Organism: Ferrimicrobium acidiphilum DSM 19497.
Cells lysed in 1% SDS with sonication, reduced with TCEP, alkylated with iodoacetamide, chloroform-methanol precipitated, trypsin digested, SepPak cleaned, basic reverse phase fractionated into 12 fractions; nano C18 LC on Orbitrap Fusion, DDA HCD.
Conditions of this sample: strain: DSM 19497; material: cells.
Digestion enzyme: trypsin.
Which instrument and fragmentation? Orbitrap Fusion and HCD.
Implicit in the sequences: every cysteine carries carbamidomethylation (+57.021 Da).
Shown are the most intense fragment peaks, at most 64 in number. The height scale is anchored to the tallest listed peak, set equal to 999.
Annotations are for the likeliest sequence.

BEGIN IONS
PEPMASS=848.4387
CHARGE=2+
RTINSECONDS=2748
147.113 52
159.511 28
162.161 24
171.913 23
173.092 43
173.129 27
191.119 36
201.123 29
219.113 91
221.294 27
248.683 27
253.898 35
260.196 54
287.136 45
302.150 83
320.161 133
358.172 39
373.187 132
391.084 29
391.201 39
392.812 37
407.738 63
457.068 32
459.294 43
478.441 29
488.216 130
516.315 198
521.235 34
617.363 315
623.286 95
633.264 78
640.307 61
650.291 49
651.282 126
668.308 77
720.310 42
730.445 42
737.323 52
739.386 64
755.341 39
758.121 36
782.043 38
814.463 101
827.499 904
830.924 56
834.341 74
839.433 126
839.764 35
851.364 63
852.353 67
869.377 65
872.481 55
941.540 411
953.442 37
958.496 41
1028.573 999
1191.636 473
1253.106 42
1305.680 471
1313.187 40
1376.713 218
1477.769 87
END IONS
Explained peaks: 147.113 = y1 +K, 260.196 = y2 +L, 459.294 = y4 +AQ, 516.315 = y5 +G, 617.363 = y6 +T, 730.445 = y7 +I, 827.499 = y8 +P, 941.540 = y9 +N, 1028.573 = y10 +S, 1191.636 = y11 +Y, 1305.680 = y12 +N, 1376.713 = y13 +A, 1477.769 = y14 +T, 739.386 = y14^2, 219.113 = b2 +FA, 320.161 = b3 +T, 391.201 = b4 +A, 668.308 = b6 +NY, 755.341 = b7 +S, 869.377 = b8 +N, 302.150 = b3-18, 373.187 = b4-18, 488.216 = b5-17, 650.291 = b6-18, 651.282 = b6-17, 737.323 = b7-18, 851.364 = b8-18, 852.353 = b8-17, 191.119 = a2, 640.307 = a6, 839.433 = precursor-18^2, 173.092 = int(AT), 287.136 = int(TAN), 358.172 = int(ATAN)
Match: FATANYSNPITGAQLK
Est. probability: 99%
Other contenders: none close
Modifications: none | Chemical formula: C76H118N20O24 | Monoisotopic mass: 1694.8628 Da | Explained intensity: 83% | Bond coverage: 13 of 15 | Species: Ferrimicrobium acidiphilum | Order taken from the database: F1-A2, A13-Q14